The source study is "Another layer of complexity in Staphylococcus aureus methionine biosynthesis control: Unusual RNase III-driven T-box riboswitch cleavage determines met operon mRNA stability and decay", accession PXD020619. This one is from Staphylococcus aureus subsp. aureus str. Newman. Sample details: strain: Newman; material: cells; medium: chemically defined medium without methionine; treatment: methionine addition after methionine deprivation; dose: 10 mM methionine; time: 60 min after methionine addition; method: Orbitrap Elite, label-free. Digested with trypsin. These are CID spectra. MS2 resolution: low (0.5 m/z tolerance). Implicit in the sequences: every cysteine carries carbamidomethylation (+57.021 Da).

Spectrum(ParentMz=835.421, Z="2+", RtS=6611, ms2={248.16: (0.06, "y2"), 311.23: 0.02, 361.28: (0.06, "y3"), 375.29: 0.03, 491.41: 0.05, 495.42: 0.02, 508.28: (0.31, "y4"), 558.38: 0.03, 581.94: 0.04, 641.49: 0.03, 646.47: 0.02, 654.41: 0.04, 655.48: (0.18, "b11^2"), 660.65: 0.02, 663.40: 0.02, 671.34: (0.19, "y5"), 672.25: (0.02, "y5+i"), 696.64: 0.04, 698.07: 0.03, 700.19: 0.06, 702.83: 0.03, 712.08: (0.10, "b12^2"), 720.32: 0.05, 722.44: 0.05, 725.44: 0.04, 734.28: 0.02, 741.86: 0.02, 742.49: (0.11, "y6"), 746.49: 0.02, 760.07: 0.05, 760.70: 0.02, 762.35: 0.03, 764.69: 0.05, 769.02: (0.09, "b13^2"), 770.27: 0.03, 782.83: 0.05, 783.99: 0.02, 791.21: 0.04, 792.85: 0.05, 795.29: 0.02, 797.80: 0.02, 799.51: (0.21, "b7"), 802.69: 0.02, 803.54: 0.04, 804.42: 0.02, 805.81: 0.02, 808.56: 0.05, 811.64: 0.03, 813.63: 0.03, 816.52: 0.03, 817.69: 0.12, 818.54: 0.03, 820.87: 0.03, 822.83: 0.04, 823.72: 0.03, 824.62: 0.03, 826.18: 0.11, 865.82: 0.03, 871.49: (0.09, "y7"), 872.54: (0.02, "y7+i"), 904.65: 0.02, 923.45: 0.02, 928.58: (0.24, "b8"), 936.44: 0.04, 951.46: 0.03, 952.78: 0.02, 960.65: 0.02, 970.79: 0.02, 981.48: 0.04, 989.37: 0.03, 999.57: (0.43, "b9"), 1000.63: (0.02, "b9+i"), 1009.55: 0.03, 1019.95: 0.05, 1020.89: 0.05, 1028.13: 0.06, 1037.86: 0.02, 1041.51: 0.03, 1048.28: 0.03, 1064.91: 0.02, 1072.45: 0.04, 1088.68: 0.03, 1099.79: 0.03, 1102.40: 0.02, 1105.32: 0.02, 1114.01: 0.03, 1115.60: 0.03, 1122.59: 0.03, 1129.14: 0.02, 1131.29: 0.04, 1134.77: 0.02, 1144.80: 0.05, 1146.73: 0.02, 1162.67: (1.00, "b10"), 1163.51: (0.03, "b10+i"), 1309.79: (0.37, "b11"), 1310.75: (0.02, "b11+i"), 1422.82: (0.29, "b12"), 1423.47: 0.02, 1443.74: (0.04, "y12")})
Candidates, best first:
- ILTDKEVEAYFIND, confident, 99%
Molecular formula: C76H116N16O26
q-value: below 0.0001
Protein match: Peptide deformylase-like (SAV1215, P63921)
Organism: Staphylococcus aureus
Neutral mass: 1668.827 Da